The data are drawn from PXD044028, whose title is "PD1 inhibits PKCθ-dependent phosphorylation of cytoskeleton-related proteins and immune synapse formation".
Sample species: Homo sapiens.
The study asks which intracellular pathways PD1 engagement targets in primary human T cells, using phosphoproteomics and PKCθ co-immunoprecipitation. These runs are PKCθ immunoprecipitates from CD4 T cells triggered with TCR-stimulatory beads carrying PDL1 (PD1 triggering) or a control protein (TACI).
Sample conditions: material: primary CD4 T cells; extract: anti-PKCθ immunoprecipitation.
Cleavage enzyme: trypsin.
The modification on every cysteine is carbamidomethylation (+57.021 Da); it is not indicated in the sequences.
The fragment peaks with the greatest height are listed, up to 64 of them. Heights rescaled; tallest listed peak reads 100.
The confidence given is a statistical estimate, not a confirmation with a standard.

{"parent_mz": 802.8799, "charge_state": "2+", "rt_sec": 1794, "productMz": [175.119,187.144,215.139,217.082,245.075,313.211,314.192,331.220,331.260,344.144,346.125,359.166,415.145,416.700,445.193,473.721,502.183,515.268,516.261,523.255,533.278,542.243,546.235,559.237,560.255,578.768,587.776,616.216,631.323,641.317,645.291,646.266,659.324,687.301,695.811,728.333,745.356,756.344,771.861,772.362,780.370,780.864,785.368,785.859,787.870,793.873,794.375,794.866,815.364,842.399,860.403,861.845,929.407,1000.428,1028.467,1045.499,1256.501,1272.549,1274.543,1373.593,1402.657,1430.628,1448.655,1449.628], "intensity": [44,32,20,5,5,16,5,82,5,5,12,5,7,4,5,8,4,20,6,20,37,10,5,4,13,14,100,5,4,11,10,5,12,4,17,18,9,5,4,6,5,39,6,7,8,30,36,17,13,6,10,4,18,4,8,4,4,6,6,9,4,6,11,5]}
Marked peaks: 175.119 = y1 | 187.144 = a2 | 215.139 = b2 | 217.082 = int(TD) | 245.075 = int(DE) | 313.211 = y2-H2O | 314.192 = y2-NH3 | 331.220 = y2 | 344.144 = int(DEV) | 346.125 = int(TDE) | 359.166 = int(SDR) | 415.145 = int(PDSD) | 416.700 = y7 2+ | 445.193 = int(TDEV) | 473.721 = y8 2+ | 515.268 = y4-H2O | 523.255 = y9 2+ | 533.278 = y4 | 542.243 = b5-H2O | 560.255 = b5 | 578.768 = y10-H2O 2+ | 587.776 = y10 2+ | 641.317 = b6-H2O | 645.291 = y11 2+ | 659.324 = b6 | 687.301 = y12-NH3 2+ | 695.811 = y12 2+ | 728.333 = y6-NH3 | 745.356 = y6 | 756.344 = b7-NH3 | 793.873 = precursor-H2O 2+ | 794.375 = precursor-NH3 2+ | 815.364 = y7-NH3 | 842.399 = b8-H2O | 860.403 = b8 | 929.407 = y8-NH3 | 1028.467 = y9-NH3 | 1045.499 = y9 | 1272.549 = y11-NH3 | 1274.543 = b12 | 1373.593 = y12-NH3 | 1430.628 = b13
Possible sequences: {"TLTDEVNSPDSDRR": "99%"}
Mods: none | Precursor mass error: +0.9 ppm | Share of listed intensity explained: 81% | Backbone bonds with an ion: 10 of 13 | Source protein: SWI/SNF complex subunit SMARCC2 (SMARCC2, Q8TAQ2) | Residues the ladder does not order: T1-L2, P9-D10, S11-D12